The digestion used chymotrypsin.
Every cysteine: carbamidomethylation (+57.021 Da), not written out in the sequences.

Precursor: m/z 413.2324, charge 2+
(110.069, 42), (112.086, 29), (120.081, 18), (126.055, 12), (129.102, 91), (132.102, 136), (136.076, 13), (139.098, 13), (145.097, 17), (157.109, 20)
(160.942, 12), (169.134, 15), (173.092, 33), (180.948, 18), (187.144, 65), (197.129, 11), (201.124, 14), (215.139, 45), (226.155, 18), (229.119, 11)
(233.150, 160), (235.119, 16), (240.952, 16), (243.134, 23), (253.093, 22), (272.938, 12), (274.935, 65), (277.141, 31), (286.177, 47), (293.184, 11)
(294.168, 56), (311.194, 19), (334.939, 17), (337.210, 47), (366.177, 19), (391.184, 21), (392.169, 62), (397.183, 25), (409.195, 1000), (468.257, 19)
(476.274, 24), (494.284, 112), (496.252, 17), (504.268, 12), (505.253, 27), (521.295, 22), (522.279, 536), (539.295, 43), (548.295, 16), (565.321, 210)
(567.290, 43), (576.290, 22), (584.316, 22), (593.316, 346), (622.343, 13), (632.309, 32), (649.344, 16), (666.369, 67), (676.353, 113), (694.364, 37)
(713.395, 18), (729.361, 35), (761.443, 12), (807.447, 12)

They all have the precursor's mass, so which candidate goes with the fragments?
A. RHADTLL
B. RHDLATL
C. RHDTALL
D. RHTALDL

Option B, RHDLATL. For the b and y ions, the match counts are 3 for A, 7 for B, 4 for C and 3 for D.

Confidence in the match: high
What each peak is: 132.102: y1, 233.150: y2, 294.168: b2, 409.195: b3, 522.279: b4, 593.316: b5, 694.364: b6, 215.139: y2-H2O, 286.177: y3-H2O, 277.141: b2-NH3, 391.184: b3-H2O, 392.169: b3-NH3, 504.268: b4-H2O, 505.253: b4-NH3, 576.290: b5-NH3, 676.353: b6-H2O, 494.284: a4, 565.321: a5, 666.369: a6, 145.097: int(AT-CO), 173.092: int(AT), 201.124: int(DL-CO), 229.119: int(DL), 253.093: int(HD), 366.177: int(HDL), 112.086: imm(R-NH3)